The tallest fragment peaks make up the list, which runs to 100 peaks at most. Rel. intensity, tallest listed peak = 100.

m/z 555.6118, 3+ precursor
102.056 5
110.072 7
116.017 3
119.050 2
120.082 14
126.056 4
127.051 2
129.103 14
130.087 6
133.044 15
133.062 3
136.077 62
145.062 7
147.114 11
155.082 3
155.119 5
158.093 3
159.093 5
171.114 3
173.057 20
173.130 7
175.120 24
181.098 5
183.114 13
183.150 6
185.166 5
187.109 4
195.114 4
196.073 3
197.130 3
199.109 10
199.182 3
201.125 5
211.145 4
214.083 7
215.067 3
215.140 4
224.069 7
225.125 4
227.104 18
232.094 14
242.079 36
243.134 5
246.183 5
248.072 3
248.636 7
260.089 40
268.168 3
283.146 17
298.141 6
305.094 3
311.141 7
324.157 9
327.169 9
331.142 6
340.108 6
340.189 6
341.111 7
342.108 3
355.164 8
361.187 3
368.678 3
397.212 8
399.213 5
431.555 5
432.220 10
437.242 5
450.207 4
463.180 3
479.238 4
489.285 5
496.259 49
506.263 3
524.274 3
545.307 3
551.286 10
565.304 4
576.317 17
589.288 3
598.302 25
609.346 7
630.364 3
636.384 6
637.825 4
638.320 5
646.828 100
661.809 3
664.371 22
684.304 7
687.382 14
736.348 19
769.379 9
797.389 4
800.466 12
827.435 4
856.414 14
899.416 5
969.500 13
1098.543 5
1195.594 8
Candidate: DGSLPPELSC[Carbamidomethyl]IPSHR 99%
Calculated monoisotopic mass: 1663.7988 Da | Bonds covered: 12 of 14 | Protein: FK506-binding protein 15 (FKBP15, Q5T1M5) | Organism: Homo sapiens | Order not shown by the fragments: D1-G2, S13-H14
Fragment matches: [(175.12, "y1"), (399.21, "y3"), (248.64, "y4 2+"), (609.35, "y5"), (769.38, "y6"), (856.41, "y7"), (969.50, "y8"), (1098.54, "y9"), (1195.59, "y10"), (598.30, "y10 2+"), (646.83, "y11 2+"), (173.06, "b2"), (260.09, "b3"), (158.09, "y1-NH3"), (479.24, "y4-NH3"), (637.83, "y11-H2O 2+"), (638.32, "y11-NH3 2+"), (242.08, "b3-H2O"), (355.16, "b4-H2O"), (145.06, "a2"), (232.09, "a3"), (173.13, "int SL-CO"), (183.11, "int SL-H2O"), (183.15, "int LP-CO"), (195.11, "int PP"), (199.11, "int PE-CO"), (201.13, "int SL"), (211.15, "int LP"), (215.14, "int EL-CO"), (225.13, "int EL-H2O"), (227.10, "int PE"), (243.13, "int EL"), (248.07, "int SC[Carbamidomethyl]"), (324.16, "int PPE"), (340.19, "int PEL"), (437.24, "int LPPE"), (524.27, "int PPELS"), (684.30, "int PPELSC[Carbamidomethyl]"), (102.06, "immonium E"), (110.07, "immonium H"), (133.04, "immonium C(cam)")]

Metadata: The sample derives from Homo sapiens. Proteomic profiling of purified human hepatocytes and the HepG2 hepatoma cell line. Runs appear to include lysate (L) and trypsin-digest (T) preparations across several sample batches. The proteins were cleaved with trypsin. Fragmentation was carried out by HCD.